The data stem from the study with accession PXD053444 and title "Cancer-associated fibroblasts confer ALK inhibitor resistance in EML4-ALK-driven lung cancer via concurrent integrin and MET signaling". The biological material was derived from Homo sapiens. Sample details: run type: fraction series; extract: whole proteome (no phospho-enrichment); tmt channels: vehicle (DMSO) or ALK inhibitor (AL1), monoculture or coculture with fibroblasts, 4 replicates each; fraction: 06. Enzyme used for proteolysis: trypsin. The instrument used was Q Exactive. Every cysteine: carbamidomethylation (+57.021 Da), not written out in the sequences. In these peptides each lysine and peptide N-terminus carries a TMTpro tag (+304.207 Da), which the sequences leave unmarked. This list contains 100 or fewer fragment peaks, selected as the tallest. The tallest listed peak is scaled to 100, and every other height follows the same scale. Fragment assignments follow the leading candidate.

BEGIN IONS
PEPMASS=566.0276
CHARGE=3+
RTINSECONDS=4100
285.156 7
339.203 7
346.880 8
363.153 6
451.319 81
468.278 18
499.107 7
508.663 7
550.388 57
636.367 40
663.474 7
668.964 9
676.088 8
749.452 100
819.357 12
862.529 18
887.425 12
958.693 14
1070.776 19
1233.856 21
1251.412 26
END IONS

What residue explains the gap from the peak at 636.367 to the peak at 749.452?
gap=113.085; residue=leucine or isoleucine (L/I); residue mass=113.084

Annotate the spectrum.
y1	451.319
y2	550.388
y3	663.474
b1	468.278
b3	636.367
b4	749.452
b5	862.529
internal IGN	285.156

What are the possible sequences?
YPALIGNLVK
Estimated probability: 99%
Next best: nothing close

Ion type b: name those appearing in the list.
b1, b3, b4 and b5.

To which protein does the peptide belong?
Large ribosomal subunit protein bL20m (MRPL20, Q9BYC9), residues 83 to 92.

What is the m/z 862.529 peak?
The annotation at m/z 862.529 is b5, which stands for the first 5 residues (YPALI), charge 1+.

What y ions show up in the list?
y1, y2 and y3.